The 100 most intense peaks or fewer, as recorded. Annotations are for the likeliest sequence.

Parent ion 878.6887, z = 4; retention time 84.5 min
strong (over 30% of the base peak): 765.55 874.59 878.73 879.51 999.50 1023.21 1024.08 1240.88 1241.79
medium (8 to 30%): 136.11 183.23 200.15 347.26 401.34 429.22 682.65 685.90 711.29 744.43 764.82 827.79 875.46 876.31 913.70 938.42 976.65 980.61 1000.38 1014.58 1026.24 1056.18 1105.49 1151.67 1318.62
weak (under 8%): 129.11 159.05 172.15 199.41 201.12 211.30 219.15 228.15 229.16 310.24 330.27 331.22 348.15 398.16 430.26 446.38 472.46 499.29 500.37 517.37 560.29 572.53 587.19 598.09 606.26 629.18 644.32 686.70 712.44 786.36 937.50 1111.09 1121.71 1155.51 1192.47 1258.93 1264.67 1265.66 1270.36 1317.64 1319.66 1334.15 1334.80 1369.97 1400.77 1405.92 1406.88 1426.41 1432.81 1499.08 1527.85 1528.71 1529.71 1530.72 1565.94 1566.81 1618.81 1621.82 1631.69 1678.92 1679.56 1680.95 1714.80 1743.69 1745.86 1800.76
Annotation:
129.11,y1-H2O
136.11,immonium Y
172.15,a2
200.15,b2
310.24,y2
330.27,b3-NH3
347.26,b3
429.22,b4-NH3
446.38,b4
499.29,b5-H2O
500.37,b5-NH3
517.37,b5
572.53,y4
682.65,b15++ or y11++
711.29,y18-H2O+++ or b22-H2O+++
827.79,y21+++
874.59,p-H2O++++
937.50,y25+++
999.50,y28+++
1014.58,b12-H2O
1023.21,y29+++
1056.18,y30+++
1151.67,y9
1192.47,y20++
1240.88,y21++
1264.67,y10
1265.66,y10 13C
1405.92,y25++
1565.94,y13
1566.81,y13 13C
Suggested sequence: QAFVAGGAGSGEPPHVPHHISDVLSDITYYVYK (very high)
Modifications: none
Formula: C161H235N41O48
Calculated monoisotopic mass: 3510.7208 Da
Error: +1.4 ppm
Matched intensity: 40%
Cleavages seen: 12 of 32
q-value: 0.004
Protein: WD repeat-containing protein 81 (Wdr81, Q5ND34)
Residues: 420-452
Observed mass: 3510.726 Da
Residues whose order the peaks leave open: Q1-A2, G6-A8, G9-E12, P14-I20, S21-V23, S25-Y29, Y30-V31, Y32-K33

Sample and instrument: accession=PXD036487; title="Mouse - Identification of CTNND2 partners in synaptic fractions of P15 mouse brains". Derived from Mus musculus. Brain subcellular fractionation gave CHAPS-solubilised synaptic membranes; co-IP used anti-CTNND2 or IgG cross-linked to protein G magnetic beads; on-bead trypsin/LysC digestion; C18 StageTip desalting; LC-MS/MS on an Orbitrap Fusion. Sample details: strain: Swiss; material: brain synaptic membrane fraction; time: postnatal day 15. Digest: trypsin. Measured on Orbitrap Fusion (HCD). The fragment scans are low resolution (about ±0.5 m/z).